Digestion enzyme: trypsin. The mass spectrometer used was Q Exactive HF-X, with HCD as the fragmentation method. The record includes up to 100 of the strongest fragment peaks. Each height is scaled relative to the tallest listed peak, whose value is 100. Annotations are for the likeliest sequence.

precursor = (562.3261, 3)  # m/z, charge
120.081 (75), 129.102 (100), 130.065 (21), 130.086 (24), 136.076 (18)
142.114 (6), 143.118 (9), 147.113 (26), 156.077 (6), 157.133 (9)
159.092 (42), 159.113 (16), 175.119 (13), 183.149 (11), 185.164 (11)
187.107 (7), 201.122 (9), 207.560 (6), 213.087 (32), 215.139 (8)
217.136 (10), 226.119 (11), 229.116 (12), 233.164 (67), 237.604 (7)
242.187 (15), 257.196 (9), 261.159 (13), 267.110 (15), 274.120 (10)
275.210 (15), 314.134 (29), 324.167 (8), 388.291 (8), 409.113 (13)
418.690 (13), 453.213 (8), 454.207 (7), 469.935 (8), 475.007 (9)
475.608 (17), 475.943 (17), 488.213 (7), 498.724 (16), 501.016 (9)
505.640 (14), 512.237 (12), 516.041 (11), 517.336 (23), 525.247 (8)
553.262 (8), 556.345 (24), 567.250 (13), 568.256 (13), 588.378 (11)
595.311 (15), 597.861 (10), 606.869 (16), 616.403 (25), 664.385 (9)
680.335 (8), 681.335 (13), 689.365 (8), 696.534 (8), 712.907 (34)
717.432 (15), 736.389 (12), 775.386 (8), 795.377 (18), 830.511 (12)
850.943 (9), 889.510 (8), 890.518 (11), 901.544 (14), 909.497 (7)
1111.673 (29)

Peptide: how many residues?
It contains 15 residues.

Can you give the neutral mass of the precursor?
A neutral mass of 1683.956 Da follows from (m/z − 1.00728) × 3.

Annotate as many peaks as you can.
m/z 147.113: y1
m/z 275.210: y2
m/z 517.336: y4
m/z 588.378: y5
m/z 717.432: y6
m/z 830.511: y7
m/z 901.544: y8
m/z 1111.673: y10
m/z 556.345: y10(2+)
m/z 606.869: y11(2+)
m/z 664.385: y12(2+)
m/z 712.907: y13(2+)
m/z 475.608: y13(3+)
m/z 261.159: b2
m/z 129.102: y1-18
m/z 130.086: y1-17
m/z 257.196: y2-18
m/z 597.861: y11-18(2+)
m/z 233.164: a2
m/z 314.134: int(PDT)
m/z 595.311: int(PDTPLA)
m/z 120.081: imm. F
m/z 475.943: y13(3+)+i

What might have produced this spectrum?
LFPDTPLALEANKKK - high, 99%